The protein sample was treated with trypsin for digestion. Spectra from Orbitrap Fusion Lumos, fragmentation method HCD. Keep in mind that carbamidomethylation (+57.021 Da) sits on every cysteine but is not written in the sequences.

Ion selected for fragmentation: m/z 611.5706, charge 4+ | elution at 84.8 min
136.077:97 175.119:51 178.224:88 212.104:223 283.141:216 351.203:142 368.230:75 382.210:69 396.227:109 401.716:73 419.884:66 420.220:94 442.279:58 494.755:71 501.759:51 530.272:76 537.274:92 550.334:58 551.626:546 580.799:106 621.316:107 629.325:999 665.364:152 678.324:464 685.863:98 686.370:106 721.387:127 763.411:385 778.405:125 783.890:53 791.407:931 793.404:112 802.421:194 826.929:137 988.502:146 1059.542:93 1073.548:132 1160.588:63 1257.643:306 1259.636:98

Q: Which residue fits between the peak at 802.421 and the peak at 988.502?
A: A gap of 186.081 fits tryptophan (W), residue mass 186.079.

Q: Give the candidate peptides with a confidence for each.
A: ARETYGLPNALPTAWHDLVYR (99%)

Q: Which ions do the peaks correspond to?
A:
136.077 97 imm(Y)
175.119 51 y1
178.224 88 ?
212.104 223 internal-PN
283.141 216 internal-PNA
351.203 142 ?
368.230 75 ?
382.210 69 internal-GLPN
396.227 109 internal-LPNA
401.716 73 y6(2+)
419.884 66 y10(3+)
420.220 94 y3-NH3
442.279 58 ?
494.755 71 y7(2+)
501.759 51 b9(2+)
530.272 76 y8(2+)
537.274 92 b10(2+)
550.334 58 y4
551.626 546 y14(3+)
580.799 106 y9(2+)
621.316 107 ?
629.325 999 y10(2+)
665.364 152 y5
678.324 464 b6
685.863 98 y11(2+)
686.370 106 y11(2+) iso1
721.387 127 y12(2+)
763.411 385 a7
778.405 125 y13(2+)
783.890 53 ?
791.407 931 b7
793.404 112 ?
802.421 194 y6
826.929 137 y14(2+)
988.502 146 y7
1059.542 93 y8
1073.548 132 b10
1160.588 63 y9
1257.643 306 y10
1259.636 98 ?

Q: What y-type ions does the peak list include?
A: y1, y4, y5, y6, y7, y8, y9, y10, y11, y12, y13 and y14.

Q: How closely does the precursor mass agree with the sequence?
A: The computed m/z is 611.5684; the error is therefore +3.6 ppm.

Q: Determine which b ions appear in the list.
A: b6, b7, b9 and b10.